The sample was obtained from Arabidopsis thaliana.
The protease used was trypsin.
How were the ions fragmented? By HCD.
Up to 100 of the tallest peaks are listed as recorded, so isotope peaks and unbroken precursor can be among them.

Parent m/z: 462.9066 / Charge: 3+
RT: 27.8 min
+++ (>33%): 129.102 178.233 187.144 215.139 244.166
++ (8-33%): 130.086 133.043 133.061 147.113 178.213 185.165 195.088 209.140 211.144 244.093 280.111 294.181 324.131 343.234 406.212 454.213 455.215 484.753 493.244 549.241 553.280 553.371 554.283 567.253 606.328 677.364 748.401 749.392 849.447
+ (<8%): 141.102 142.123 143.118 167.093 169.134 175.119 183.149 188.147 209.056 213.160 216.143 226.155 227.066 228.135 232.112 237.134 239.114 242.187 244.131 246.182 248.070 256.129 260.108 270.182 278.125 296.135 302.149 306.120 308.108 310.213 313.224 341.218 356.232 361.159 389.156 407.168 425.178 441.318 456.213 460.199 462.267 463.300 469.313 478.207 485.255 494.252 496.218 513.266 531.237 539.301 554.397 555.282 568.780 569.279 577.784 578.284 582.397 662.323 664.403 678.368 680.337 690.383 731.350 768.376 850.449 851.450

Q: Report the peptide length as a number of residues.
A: 13 residues.

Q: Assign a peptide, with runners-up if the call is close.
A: TLEGHTAAISC[Carbamidomethyl]VK
How sure: 0.99
Alternatives: -

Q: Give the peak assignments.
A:
| m/z | ion |
|---|---|
| 129.102 | y1-H2O+ |
| 130.086 | y1-NH3+ |
| 133.043 | immonium C(cam) |
| 147.113 | y1+ |
| 187.144 | a2+ |
| 188.147 | a2+ 13C |
| 215.139 | b2+ |
| 216.143 | b2+ 13C |
| 244.131 | internal TAA |
| 246.182 | y2+ |
| 278.125 | internal GHT-H2O |
| 296.135 | internal GHT |
| 306.120 | internal EGH-H2O |
| 324.131 | internal EGH |
| 406.212 | y3+ |
| 425.178 | internal EGHT |
| 484.753 | y9-H2O++ |
| 485.255 | y9-H2O++ 13C |
| 493.244 | y4+ |
| 494.252 | y4+ 13C |
| 513.266 | y10-H2O++ |
| 577.784 | y11-H2O++ |
| 578.284 | y11-H2O++ 13C |
| 606.328 | y5+ |
| 677.364 | y6+ |
| 678.368 | y6+ 13C |
| 748.401 | y7+ |
| 849.447 | y8+ |
| 850.449 | y8+ 13C |
| 851.450 | y8+ 13C2 |